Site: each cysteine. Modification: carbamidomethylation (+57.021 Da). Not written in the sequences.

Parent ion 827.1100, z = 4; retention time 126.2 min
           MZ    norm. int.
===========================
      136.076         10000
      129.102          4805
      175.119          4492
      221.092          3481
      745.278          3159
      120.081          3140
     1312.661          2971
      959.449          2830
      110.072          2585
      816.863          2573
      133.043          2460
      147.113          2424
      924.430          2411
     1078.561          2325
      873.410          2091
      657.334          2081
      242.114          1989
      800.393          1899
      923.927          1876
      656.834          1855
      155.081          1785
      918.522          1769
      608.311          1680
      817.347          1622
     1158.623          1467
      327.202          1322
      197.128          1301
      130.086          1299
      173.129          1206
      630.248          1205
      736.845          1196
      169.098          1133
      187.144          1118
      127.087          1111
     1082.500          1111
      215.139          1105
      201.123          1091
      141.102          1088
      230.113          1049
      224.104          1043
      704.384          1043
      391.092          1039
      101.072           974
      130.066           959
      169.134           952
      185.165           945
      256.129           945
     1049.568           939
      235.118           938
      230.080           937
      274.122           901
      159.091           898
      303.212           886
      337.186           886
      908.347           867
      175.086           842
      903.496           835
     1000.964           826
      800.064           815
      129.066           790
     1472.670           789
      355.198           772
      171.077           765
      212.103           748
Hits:
1. YGIPGSICDDYM[Oxidation]ATLCCPHCTLCQIKR [strong]
Bonds covered: 13 of 26; From protein: Placenta-specific gene 8 protein (PLAC8, Q9NZF1); Location: 78-104; Taxon: Homo sapiens; Observed mass: 3304.411 Da
Peak labels: 136.076: immonium Y, 175.119: y1+, 221.092: b2+, 1312.661: y10+, 959.449: y15++, 110.072: immonium H, 816.863: y12++, 133.043: immonium C(cam), 924.430: y14++ 13C, 1078.561: y8+, 873.410: y13++, 657.334: y10++ 13C, 242.114: PGS internal, 923.927: y14++, 656.834: y10++, 155.081: PG internal, 918.522: y7+, 608.311: y9++, 197.128: TL-H2O internal, 173.129: SI-CO internal, 736.845: y11++, 187.144: TL-CO internal, 127.087: PG-CO internal, 215.139: TL internal, 201.123: SI internal, 224.104: PGS-H2O internal, 704.384: y5+, 391.092: CDD internal, 101.072: immonium Q, 235.118: PH internal, 274.122: IC internal, 303.212: y2+, 1472.670: y11+, 355.198: IPGS internal

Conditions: Species of origin: Homo sapiens. Sample details: material: peripheral blood mononuclear cells; treatment: inflammatory stimulation plus dexamethasone; extract: cytoplasmic proteins. enzyme=trypsin. Fragmentation was done with HCD.